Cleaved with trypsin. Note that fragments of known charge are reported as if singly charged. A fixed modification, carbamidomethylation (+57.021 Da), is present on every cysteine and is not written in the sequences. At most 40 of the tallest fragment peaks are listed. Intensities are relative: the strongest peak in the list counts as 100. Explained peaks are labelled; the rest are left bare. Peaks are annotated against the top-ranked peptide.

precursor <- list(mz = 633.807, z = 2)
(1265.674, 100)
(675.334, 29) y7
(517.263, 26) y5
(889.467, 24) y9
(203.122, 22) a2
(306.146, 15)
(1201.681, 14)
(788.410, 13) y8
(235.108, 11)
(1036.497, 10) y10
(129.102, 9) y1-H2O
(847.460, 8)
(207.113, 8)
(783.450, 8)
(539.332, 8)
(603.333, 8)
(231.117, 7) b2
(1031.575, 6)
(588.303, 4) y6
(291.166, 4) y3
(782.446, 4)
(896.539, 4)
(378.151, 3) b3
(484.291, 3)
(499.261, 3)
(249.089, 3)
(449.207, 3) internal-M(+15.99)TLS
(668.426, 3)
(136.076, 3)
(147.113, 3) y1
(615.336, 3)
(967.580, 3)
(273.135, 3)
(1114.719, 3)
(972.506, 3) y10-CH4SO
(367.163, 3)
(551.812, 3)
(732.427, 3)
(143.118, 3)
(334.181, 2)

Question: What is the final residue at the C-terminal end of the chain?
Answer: Lysine [K].

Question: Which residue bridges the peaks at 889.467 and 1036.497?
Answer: The residue matching the gap of 147.030 is methionine (M) with oxidation, residue mass 147.035.

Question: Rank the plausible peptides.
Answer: MVM(+15.99)TLSAPESGK, secure

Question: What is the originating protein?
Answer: Acetyl-CoA carboxylase isoform X1 (LOC113498903, A0A7E5W2N9, Trichoplusia ni), residues 816 to 827.

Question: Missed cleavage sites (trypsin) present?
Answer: None.